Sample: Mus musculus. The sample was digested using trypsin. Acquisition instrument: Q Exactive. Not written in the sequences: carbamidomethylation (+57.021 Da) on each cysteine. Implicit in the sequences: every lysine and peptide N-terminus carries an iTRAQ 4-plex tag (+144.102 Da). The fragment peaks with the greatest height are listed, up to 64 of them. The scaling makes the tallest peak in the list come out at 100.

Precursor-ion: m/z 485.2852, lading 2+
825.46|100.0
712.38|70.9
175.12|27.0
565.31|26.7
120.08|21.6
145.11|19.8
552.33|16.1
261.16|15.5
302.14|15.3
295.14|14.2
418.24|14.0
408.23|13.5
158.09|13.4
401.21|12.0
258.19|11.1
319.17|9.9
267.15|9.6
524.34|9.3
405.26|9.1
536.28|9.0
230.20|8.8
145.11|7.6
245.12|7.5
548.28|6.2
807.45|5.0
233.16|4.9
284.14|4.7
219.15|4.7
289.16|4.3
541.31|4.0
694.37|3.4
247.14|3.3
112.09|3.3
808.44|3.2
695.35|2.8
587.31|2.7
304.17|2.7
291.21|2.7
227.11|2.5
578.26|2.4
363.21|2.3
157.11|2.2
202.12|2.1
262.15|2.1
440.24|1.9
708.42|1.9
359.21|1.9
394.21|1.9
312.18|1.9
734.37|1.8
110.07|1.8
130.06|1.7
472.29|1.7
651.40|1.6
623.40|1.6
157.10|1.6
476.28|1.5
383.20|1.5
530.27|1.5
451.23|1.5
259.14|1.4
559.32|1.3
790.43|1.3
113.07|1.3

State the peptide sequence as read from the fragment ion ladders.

Given a precursor m/z of 485.2852 and a charge of 2+, the neutral mass equals 968.556 Da.

y ions in order from the C-terminus, measured from water plus a proton (19.018):
y1 175.12: +156.10 = R
y2 262.15: +87.03 = S
y3 319.17: +57.02 = G
y4 418.24: +99.07 = V
y5 565.31: +147.07 = F
y6 712.38: +147.07 = F
What remains between the final y ion and the whole peptide (MH+)? 257.18 = L/I with the terminal +144.10

b-ion ladder, read starting at the N-terminus, from a single proton (1.007):
b1 258.19: +257.18 = L/I with the terminal +144.10
b2 405.26: +147.07 = F
b3 552.33: +147.07 = F
b4 651.40: +99.07 = V
b5 708.42: +57.02 = G
Mass difference, last b ion to MH+ minus H2O: 243.13 = a gap consistent with R + S

The match is the peptide LFFVGSR. Its calculated mass is 968.557 Da. Caveat: nothing in these steps tells L from I.

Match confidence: near certain, 99%
Interpreted peaks:
175.12	y1
262.15	y2
319.17	y3
418.24	y4
565.31	y5
712.38	y6
258.19	b1
405.26	b2
552.33	b3
651.40	b4
708.42	b5
157.11	y1-H2O
158.09	y1-NH3
245.12	y2-NH3
302.14	y3-NH3
401.21	y4-NH3
548.28	y5-NH3
694.37	y6-H2O
695.35	y6-NH3
230.20	a1
524.34	a3
623.40	a4
476.28	precursor-H2O 2+
157.10	int VG
219.15	int FV-CO
247.14	int FV
267.15	int FF-CO
295.14	int FF
304.17	int FVG
394.21	int FFV
451.23	int FFVG
112.09	imm(R-NH3)
120.08	imm(F)
145.11	cleaved tag